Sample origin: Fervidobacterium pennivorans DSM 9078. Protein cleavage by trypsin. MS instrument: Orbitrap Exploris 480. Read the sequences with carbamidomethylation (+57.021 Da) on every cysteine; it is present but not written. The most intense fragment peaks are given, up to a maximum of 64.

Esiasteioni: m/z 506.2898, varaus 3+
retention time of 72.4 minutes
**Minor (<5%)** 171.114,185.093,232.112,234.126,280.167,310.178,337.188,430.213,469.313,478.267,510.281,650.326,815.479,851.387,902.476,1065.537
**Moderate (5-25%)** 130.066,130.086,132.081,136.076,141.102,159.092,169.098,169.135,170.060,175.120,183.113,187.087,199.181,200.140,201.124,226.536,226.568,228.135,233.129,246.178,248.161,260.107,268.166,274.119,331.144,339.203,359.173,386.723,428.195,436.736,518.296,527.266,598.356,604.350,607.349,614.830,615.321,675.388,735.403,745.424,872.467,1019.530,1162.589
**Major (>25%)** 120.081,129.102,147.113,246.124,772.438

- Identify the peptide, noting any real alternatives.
  NLKLEFPAVCVVK
Conf.: very strong, 99%
Competing matches: -

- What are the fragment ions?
  F immonium = 120.081, y1-H2O = 129.102, y1-NH3 = 130.086, internal PA-CO = 141.102, y1 = 147.113, internal PA = 169.098, internal AV = 171.114, a2 = 200.140, b2 = 228.135, internal VC-CO = 232.112, y2 = 246.178, internal VC = 260.107, internal PAV = 268.166, internal AVC = 331.144, b3-NH3 = 339.203, internal VCV = 359.173, y7(2+) = 386.723, internal PAVC = 428.195, internal AVCV = 430.213, b4 = 469.313, internal KLEF = 518.296, internal PAVCV = 527.266, b5 = 598.356, y5 = 604.350, y6 = 675.388, b6 = 745.424, y7 = 772.438, y8-NH3 = 902.476

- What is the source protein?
  Ribonuclease HII (rnhB, H9UE67), residues 125 to 137.

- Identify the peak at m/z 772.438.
  Peak at m/z 772.438, assigned y7: the last 7 residues (PAVCVVK), charge 1+.

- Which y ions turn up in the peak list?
  y1, y2, y5, y6 and y7.